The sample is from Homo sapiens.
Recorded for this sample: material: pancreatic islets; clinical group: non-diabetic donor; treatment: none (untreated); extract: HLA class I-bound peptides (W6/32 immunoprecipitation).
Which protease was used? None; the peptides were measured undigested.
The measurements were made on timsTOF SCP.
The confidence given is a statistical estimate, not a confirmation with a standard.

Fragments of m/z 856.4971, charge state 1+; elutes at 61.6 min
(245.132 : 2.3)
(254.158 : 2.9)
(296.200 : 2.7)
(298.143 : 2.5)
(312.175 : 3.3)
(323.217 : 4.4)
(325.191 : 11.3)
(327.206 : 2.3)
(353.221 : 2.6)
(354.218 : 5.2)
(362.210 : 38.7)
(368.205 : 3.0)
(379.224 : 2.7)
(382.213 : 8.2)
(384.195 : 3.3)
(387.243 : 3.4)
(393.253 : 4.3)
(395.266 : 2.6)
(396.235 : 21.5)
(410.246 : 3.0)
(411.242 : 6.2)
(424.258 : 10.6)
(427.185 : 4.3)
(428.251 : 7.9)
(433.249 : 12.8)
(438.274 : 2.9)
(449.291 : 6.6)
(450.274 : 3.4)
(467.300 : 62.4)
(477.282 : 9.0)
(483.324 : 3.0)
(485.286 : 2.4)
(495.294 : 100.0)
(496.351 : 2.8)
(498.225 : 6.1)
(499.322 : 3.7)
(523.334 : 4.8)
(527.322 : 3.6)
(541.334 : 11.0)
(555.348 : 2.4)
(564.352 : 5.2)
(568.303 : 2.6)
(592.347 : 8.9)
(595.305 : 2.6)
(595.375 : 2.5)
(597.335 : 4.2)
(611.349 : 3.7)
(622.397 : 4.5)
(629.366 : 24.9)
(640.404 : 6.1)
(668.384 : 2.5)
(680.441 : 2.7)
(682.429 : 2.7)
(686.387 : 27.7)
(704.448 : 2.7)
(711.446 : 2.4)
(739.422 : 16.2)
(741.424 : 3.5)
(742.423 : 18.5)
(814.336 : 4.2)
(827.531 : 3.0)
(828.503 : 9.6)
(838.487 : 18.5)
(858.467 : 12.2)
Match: GLGPVAPFV [0.99]
Chemical formula: C42H65N9O10 | Calculated monoisotopic mass: 855.4854 Da | Precursor error: +5.1 ppm | Share of listed intensity explained: 59% | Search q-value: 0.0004 | Species: Homo sapiens
Annotation: 245.13 -> PF internal, 325.19 -> b(4), 362.21 -> y(3), 424.26 -> b(5), 433.25 -> y(4), 467.30 -> a(6), 477.28 -> b(6)-H2O, 495.29 -> b(6), 564.35 -> a(7), 592.35 -> b(7), 629.37 -> y(6), 686.39 -> y(7), 739.42 -> b(8), 838.49 -> prec-H2O